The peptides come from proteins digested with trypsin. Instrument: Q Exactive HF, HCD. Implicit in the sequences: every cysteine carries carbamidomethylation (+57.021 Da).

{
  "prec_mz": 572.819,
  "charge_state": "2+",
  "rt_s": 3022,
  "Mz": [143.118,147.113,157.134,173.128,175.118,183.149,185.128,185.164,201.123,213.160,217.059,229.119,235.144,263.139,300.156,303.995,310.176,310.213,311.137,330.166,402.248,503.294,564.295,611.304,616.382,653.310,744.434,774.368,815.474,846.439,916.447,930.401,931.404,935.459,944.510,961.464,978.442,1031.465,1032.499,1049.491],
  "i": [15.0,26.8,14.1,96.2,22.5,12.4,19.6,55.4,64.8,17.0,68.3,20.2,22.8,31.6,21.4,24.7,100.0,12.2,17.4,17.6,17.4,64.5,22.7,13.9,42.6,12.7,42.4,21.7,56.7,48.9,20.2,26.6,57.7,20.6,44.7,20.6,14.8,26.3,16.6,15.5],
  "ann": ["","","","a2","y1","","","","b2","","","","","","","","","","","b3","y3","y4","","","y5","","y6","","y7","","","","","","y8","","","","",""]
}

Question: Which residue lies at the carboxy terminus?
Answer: R (arginine).

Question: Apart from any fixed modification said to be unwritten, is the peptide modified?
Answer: No, nothing to report.

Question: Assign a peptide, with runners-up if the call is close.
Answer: SLEAQITQVR (confidence 99%)
Further peaks fit a co-eluting peptide: IDAAYFETSK [z=2] - y1 147.113, b2 229.119, b3 300.156, y5 611.304, y6 774.368, y8 916.447, y9 1031.465